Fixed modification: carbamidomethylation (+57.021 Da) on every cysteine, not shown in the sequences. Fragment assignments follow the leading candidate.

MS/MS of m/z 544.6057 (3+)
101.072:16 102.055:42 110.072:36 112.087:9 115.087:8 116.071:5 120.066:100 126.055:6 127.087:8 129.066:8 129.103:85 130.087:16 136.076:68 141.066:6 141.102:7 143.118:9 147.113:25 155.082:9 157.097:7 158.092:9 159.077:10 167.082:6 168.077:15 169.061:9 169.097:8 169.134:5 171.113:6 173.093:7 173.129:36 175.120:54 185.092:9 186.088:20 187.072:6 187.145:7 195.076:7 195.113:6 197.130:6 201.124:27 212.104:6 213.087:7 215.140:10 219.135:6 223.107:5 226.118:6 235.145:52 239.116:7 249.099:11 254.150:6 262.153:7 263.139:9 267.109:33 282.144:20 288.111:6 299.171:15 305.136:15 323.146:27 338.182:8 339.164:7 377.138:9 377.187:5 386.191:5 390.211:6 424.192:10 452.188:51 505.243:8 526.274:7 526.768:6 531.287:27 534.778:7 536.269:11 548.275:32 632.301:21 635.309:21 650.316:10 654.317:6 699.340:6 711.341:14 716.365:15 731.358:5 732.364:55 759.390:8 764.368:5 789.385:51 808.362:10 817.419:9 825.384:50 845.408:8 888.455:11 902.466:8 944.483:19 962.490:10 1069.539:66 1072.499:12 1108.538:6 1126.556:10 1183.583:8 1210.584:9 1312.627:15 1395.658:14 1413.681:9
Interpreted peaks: 101.072 = immonium Q, 102.055 = y1-H2O, 110.072 = immonium H, 120.066 = y1, 158.092 = a2, 168.077 = b2-H2O, 169.061 = b2-NH3, 186.088 = b2, 201.124 = y2-H2O, 219.135 = y2, 226.118 = internal-PAG, 305.136 = b3-H2O, 323.146 = b3, 424.192 = a4, 452.188 = b4, 764.368 = b7, 1108.538 = b11-H2O, 1126.556 = b11, 1183.583 = b12, 1312.627 = b13, 1395.658 = b14-H2O, 1413.681 = b14
Potential peptides: {"GQHEPSKPPPAGETVT": "secure, 99%"}
Modifications: none | Monoisotopic mass: 1630.7951 Da | Matched intensity: 27% | Protein match: Coiled-coil domain-containing protein 86 (CCDC86, Q9H6F5) | Position in protein: 191-206 | Species: Homo sapiens | Termini: one end was not made by the enzyme | Residues whose order the peaks leave open: G1-Q2, P5-K7, P8-A11

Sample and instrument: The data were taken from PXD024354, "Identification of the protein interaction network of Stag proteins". The origin of the sample is Homo sapiens. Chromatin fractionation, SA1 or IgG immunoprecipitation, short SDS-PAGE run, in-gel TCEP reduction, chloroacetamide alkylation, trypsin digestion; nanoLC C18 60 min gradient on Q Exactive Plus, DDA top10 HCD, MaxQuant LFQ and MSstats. Proteins were digested with trypsin. Fragment peaks have been charge-reduced to 1+ wherever their charge could be determined.